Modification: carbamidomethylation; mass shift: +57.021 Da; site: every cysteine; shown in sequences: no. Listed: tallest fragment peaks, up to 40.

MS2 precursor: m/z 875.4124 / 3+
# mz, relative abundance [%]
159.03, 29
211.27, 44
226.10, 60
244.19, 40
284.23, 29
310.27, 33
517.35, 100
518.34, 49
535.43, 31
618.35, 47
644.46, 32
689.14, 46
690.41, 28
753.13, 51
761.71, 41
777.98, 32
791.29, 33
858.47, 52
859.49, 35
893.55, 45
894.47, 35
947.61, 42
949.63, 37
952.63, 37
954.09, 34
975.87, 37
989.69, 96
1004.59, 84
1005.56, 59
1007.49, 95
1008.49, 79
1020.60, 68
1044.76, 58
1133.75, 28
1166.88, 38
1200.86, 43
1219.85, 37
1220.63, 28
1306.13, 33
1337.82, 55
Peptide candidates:
* [+42.0106]-RWVDFFNPDSQSVEWATPWSK (30%)
Labelled peaks:
y_4 517.35
y_5 618.35
y_8 1004.59
b_6 893.55
b_7 1007.49
b_12++ 761.71
W immonium 159.03
y_8 isotope 1005.56

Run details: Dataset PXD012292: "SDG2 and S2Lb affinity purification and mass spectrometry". The specimen is from Arabidopsis thaliana. Affinity purification-mass spectrometry was used to identify proteins interacting with the Arabidopsis histone H3K4 methyltransferase SDG2 and the COMPASS-like subunit S2Lb. Immunoprecipitates from myc-SDG2 and S2Lb-GFP expressing seedlings were compared with wild-type seedling controls across biological replicates. Experimental condition: material: seedlings; time: 10 days old. The enzyme used for digestion was trypsin. Instrument for these spectra: Orbitrap Fusion. Fragments were measured at unit resolution, so match them within 0.5 m/z.